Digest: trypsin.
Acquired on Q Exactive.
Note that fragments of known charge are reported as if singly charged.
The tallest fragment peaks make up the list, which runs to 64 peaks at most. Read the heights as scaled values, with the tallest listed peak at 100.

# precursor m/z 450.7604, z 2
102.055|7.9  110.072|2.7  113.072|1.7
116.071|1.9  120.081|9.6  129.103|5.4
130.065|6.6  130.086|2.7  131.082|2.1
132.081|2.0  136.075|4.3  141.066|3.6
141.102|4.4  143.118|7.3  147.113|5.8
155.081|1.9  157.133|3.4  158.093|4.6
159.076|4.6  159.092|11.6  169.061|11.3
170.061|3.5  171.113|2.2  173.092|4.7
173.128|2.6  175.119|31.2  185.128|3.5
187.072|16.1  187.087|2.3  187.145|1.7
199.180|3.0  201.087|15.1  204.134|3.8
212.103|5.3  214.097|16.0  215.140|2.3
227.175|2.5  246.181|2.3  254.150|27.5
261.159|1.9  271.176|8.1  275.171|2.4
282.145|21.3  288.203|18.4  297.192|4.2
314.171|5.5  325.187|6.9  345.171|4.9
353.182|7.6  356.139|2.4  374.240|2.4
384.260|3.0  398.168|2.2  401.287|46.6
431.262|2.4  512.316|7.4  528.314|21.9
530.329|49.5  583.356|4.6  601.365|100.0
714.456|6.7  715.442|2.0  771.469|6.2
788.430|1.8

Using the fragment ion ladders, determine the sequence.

In neutral form, the 2+ precursor at m/z 450.7604 has a mass of 899.506 Da.

y series, read from the C-terminus, starting from water plus a proton (19.018):
y1 175.119: +156.101 = R
y2 288.203: +113.084 = L/I
y3 401.287: +113.084 = L/I
y4 530.329: +129.042 = E
y5 601.365: +71.036 = A
y6 714.456: +113.091 = L/I
y7 771.469: +57.013 = G
Difference between MH+ and the last y ion: 129.04 = E

The matched sequence, EGIAELLR, has a theoretical mass of 899.508 Da. The steps do not tell L from I, so the letters chosen there are not shown by the ladders.

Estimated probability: 99%
Peak assignments: 102.055 is a1, 143.118 is GI-CO internal, 157.133 is IA-CO internal, 158.093 is y1-NH3, 159.076 is a2, 169.061 is b2-H2O, 171.113 is GI internal, 173.092 is AE-CO internal, 175.119 is y1, 185.128 is IA internal, 187.072 is b2, 199.180 is LL-CO internal, 201.087 is AE internal, 227.175 is LL internal, 271.176 is y2-NH3, 282.145 is b3-H2O, 288.203 is y2, 314.171 is IAE internal, 353.182 is b4-H2O, 384.260 is y3-NH3, 401.287 is y3, 512.316 is y4-H2O, 530.329 is y4, 583.356 is y5-H2O, 601.365 is y5, 714.456 is y6, 771.469 is y7